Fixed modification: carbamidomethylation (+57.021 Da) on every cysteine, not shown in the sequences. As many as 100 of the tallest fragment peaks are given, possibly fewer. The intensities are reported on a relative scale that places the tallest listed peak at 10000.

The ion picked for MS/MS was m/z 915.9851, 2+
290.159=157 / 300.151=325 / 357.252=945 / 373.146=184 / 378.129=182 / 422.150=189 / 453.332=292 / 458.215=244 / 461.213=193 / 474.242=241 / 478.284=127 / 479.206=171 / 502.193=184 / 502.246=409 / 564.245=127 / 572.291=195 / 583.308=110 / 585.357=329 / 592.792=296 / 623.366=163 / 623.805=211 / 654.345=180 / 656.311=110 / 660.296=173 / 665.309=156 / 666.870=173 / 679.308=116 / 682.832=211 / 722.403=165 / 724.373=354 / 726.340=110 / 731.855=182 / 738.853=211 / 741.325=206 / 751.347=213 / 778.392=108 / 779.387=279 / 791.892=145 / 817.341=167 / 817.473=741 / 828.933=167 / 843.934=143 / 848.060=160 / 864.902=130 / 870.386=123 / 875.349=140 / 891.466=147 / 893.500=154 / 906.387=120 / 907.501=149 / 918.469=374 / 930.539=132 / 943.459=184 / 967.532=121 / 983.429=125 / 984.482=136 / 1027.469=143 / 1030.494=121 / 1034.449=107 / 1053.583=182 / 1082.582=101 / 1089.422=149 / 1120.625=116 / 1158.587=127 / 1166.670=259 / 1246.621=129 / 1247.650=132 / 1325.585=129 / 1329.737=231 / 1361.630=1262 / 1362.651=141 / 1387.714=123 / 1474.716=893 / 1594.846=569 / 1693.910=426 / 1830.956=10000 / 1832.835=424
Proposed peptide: HVAGHYISPFHDIPLK (99%)
PTMs: none
Precursor error: -1.1 ppm
Explained intensity: 59%
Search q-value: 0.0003
Organism: Mus musculus
Observed mass: 1829.956 Da
Residues whose order the peaks leave open: A3-H5, S8-H11, P14-K16
Assignments: [(290.159, "b3-18"), (357.252, "y3"), (502.246, "b5"), (585.357, "y5"), (623.805, "b11^2+"), (665.309, "b6"), (778.392, "b7"), (1053.583, "y9"), (1166.670, "y10"), (1246.621, "b11"), (1329.737, "y11"), (1361.630, "b12"), (1474.716, "b13"), (1594.846, "y14"), (1693.910, "y15"), (1830.956, "precursor")]

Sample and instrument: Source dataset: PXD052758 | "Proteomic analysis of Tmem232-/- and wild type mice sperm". The sample under study is from Mus musculus. Protease: trypsin. Measured on timsTOF Pro. Multiply charged fragments may be listed at their singly charged m/z, since the data were charge-deconvoluted.